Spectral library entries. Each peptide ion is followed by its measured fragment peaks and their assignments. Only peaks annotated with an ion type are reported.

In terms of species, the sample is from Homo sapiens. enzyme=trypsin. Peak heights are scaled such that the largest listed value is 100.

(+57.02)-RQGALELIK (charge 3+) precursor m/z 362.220
147.114	35	y1
171.599	4	b2(2+)
186.136	3	a1
199.181	8	internal LI-28
200.111	7	b3(2+)
214.132	2	b1
215.140	12	internal LE-28
225.124	2	internal LE-18
227.176	2	internal LI
235.631	1	b4(2+)
243.136	27	internal LE
260.198	22	y2
308.210	1	y5(2+)
314.195	1	a2
342.191	12	b2
356.220	11	prec-18(3+)
371.219	4	a3
373.283	17	y3
382.188	3	b3-17
399.212	86	b3
442.254	33	a4
453.222	14	b4-17
470.250	100	b4
484.317	19	y4-18
502.327	39	y4
555.340	9	a5
566.307	2	b5-17
583.336	19	b5
615.413	28	y5
712.379	9	b6
743.477	1	y7
How sure: 90%

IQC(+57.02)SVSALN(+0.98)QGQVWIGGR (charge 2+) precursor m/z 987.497
175.120	24	y1
242.152	47	b2
289.164	84	y3
402.186	20	b3
402.248	32	y4
588.329	95	y5
872.485	33	y8
1000.536	57	y9
1228.653	85	y11
1299.682	65	y12
1386.726	100	y13
1485.783	14	y14
1572.826	16	y15
1573.842	22	y15 isotope
1732.842	76	y16
How sure: 95%